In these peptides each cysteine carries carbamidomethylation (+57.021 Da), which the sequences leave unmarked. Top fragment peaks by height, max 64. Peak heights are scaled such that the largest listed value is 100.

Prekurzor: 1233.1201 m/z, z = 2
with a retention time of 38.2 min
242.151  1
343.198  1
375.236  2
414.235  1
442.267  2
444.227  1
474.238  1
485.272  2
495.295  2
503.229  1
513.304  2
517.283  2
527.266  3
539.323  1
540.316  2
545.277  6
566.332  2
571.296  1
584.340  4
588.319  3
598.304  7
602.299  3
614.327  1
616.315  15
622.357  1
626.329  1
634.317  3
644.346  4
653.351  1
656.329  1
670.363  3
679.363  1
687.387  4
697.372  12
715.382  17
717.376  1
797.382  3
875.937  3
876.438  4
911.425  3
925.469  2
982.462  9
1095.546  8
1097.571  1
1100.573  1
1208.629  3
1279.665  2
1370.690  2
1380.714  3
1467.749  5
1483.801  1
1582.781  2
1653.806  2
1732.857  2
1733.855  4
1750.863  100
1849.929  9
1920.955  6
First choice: AMATGLAVPADSTAIIANYGSDSIR
Confidence in the match: 99%
Competing matches: none found
Molecular formula: C105H173N29O37S; Monoisotopic mass: 2464.2268 Da; Share of listed intensity explained: 85%; Bonds covered: 15 of 24; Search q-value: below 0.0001; Termini: one end was not made by the enzyme; Order not fixed by the main ion series: A1-L6, G20-D22, S23-R25
Peaks accounted for: 242.151 [int GLA], 343.198 [int ATGL], 375.236 [y3], 517.283 [a6], 527.266 [b6-H2O], 545.277 [b6], 588.319 [a7], 598.304 [b7-H2O], 616.315 [b7], 634.317 [y6], 687.387 [a8], 697.372 [b8-H2O], 715.382 [b8], 797.382 [y7], 875.937 [y17 2+], 876.438 [y17 2+ iso1], 911.425 [y8], 925.469 [y18 2+], 982.462 [y9], 1095.546 [y10], 1208.629 [y11], 1279.665 [y12], 1370.690 [b15], 1380.714 [y13], 1467.749 [y14], 1582.781 [y15], 1653.806 [y16], 1732.857 [y17-H2O], 1733.855 [y17-H2O iso1], 1750.863 [y17], 1849.929 [y18], 1920.955 [y19]

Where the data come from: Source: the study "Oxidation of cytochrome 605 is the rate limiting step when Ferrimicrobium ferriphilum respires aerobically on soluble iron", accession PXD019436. The sample was sourced from Ferrimicrobium acidiphilum DSM 19497. Experimental condition: strain: DSM 19497; material: cells. Proteolytic enzyme: trypsin. Data were collected with HCD fragmentation on Orbitrap Fusion.